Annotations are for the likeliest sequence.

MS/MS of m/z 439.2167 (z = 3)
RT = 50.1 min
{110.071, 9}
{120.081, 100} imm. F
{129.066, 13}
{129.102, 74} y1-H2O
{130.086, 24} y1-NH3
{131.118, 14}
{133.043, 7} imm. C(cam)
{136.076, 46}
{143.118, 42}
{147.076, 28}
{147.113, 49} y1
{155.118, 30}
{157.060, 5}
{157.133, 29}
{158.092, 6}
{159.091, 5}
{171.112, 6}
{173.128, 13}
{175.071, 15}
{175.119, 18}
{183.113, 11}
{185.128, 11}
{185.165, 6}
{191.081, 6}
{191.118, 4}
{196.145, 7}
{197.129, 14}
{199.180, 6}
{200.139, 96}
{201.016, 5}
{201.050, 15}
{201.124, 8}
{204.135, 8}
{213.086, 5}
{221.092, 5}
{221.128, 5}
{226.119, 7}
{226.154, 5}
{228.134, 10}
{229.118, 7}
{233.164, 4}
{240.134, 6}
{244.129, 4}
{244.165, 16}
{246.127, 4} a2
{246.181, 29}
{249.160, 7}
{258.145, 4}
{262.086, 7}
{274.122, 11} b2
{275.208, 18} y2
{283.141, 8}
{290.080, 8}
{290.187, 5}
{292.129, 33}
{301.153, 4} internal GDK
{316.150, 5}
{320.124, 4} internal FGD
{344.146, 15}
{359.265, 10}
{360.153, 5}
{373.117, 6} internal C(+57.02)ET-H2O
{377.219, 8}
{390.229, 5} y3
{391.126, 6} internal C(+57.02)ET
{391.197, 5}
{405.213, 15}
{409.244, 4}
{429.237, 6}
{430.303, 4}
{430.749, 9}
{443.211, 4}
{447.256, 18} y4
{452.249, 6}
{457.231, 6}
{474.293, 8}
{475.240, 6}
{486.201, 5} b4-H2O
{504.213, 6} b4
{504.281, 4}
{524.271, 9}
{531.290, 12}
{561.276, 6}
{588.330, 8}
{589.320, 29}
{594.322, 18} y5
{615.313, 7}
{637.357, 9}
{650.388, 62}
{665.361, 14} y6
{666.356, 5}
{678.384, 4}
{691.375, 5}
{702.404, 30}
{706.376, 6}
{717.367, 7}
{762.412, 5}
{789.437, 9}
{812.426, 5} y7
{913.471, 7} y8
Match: LC(+57.02)ETFAFGDKK
Probability correct: 0.99
Mods: carbamidomethylation on C2
Formula: C59H90N14O18S
Mass error: +0.3 ppm
Matched intensity: 28%
Backbone bonds with an ion: 9 of 10
From protein: Protein spire (GEV33_012537, A0A8J6H923)
Protein positions: 55-65
Taxon: Tenebrio molitor
Neutral mass: 1314.628 Da
Probable co-eluting peptide: SSLDDIVK/2 at m/z 438.74, with b2 at 175.071, y2 at 246.181, y3 at 359.265, y4 at 474.293, y5 at 589.320, y6 at 702.404, y7 at 789.437

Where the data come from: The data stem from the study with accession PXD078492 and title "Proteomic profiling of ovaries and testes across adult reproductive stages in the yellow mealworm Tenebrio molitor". Material from Tenebrio molitor was analysed. Sample details: material: ovary; time: 1 days post-eclosion. The digestion used trypsin. Instrument = Q Exactive HF; fragmentation = HCD.